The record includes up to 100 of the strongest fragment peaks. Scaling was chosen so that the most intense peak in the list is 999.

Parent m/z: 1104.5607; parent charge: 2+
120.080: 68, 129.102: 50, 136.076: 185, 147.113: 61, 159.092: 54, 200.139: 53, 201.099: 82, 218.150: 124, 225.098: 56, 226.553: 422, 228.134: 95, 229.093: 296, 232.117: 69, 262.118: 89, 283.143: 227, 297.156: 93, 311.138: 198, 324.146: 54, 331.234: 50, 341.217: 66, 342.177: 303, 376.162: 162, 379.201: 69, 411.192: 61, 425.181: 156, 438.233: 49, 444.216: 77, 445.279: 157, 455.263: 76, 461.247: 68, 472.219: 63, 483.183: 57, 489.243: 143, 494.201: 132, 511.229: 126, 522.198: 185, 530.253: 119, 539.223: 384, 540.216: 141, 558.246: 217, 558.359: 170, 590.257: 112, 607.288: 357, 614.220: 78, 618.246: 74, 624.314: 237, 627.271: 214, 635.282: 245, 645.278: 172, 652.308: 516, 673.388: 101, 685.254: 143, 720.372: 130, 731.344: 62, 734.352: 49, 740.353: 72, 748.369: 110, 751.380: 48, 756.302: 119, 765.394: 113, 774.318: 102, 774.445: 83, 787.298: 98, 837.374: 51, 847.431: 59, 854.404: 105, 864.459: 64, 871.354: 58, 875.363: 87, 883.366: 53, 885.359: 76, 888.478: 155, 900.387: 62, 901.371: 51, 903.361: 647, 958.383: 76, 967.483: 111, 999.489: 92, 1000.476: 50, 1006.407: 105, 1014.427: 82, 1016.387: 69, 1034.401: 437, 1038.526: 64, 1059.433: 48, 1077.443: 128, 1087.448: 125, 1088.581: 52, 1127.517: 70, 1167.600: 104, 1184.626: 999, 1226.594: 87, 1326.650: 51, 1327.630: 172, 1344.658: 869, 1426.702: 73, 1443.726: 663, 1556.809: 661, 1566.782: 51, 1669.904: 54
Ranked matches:
  YFNNIIVC[+57.0215]PAQNTDINIAK (99%)
Precursor error: +1.1 ppm | Explained intensity: 59% | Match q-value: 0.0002 | Taxon: Fervidobacterium pennivorans | Observed mass: 2207.107 Da | Residues whose order the peaks leave open: Y1-F2, P9-Q11, N12-T13
Matched peaks:
* 147.113 = y1
* 218.150 = y2
* 331.234 = y3
* 445.279 = y4
* 558.359 = y5
* 673.388 = y6
* 888.478 = y8
* 1184.626 = y11
* 1344.658 = y12
* 1443.726 = y13
* 1556.809 = y14
* 1669.904 = y15
* 311.138 = b2
* 425.181 = b3
* 539.223 = b4
* 652.308 = b5
* 765.394 = b6
* 864.459 = b7
* 129.102 = y1-H2O
* 200.139 = y2-H2O
* 1167.600 = y11-NH3
* 1326.650 = y12-H2O
* 1327.630 = y12-NH3
* 1426.702 = y13-NH3
* 522.198 = b4-NH3
* 635.282 = b5-NH3
* 748.369 = b6-NH3
* 847.431 = b7-NH3
* 283.143 = a2
* 511.229 = a4
* 624.314 = a5
* 201.099 = NN-CO internal
* 228.134 = NI internal
* 229.093 = NN internal
* 262.118 = FN internal
* 297.156 = PAQ internal
* 341.217 = NII internal
* 342.177 = NNI internal
* 376.162 = FNN internal
* 455.263 = NNII internal
* 489.243 = FNNI internal
* 627.271 = PAQNTD internal
* 120.080 = imm F
* 136.076 = imm Y

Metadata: The sample originates from Fervidobacterium pennivorans DSM 9078. Recorded for this sample: strain: DSM 9078; genome: CP003260. The digestion used trypsin. Acquisition was done on Orbitrap Exploris 480.